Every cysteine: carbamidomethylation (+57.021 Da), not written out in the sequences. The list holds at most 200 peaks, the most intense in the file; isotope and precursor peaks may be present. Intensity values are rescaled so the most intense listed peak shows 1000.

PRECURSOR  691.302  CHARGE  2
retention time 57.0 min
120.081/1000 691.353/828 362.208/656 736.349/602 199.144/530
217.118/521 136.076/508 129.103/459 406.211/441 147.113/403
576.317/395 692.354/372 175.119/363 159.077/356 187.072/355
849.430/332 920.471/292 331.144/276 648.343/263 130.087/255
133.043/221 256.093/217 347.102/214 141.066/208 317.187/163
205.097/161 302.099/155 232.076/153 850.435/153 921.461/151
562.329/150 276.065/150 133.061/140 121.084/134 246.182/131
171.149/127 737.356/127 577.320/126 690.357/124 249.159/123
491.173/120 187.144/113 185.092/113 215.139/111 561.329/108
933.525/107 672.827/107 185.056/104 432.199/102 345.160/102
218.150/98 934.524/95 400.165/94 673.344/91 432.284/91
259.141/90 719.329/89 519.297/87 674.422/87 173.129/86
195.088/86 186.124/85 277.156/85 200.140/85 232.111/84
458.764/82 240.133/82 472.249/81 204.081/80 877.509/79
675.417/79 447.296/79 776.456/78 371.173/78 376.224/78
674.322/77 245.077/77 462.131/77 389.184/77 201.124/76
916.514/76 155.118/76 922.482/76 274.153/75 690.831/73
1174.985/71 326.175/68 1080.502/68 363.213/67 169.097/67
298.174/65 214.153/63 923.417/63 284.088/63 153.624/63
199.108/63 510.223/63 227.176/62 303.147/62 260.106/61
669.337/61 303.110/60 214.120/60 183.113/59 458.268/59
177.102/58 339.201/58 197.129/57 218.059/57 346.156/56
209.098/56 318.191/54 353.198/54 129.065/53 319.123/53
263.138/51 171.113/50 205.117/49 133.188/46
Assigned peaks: y1-H2O at 129.103, y1-NH3 at 130.087, C(cam) immonium at 133.043, y1 at 147.113, a2 at 159.077, b2 at 187.072, y2 at 246.182, b3-H2O at 284.088, b3 at 302.099, int(LCG) at 331.144, int(CAL) at 345.160, int(DCA) at 347.102, y3-NH3 at 389.184, y3 at 406.211, b4 at 462.131, int(CGLC) at 491.173, y4 at 519.297, y5 at 576.317, y5 isotope at 577.320, y6-NH3 at 719.329, y6 at 736.349, y6 isotope at 737.356, y7 at 849.430, y7 isotope at 850.435, y8 at 920.471, y9 at 1080.502
Candidate: GEDCALCGLCVK
Estimated confidence: 99%
PTMs: only the fixed ones
Formula: C54H92N16O20S3
Bond coverage: 10 of 11
Measured neutral mass: 1380.589 Da

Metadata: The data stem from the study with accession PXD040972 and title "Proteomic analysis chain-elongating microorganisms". Recorded for this sample: organism: Clostridium kluyveri-dominated enrichment culture; material: cell pellet; medium: mineral medium. Proteins were proteolysed with trypsin. Spectra were recorded on Q Exactive using HCD fragmentation.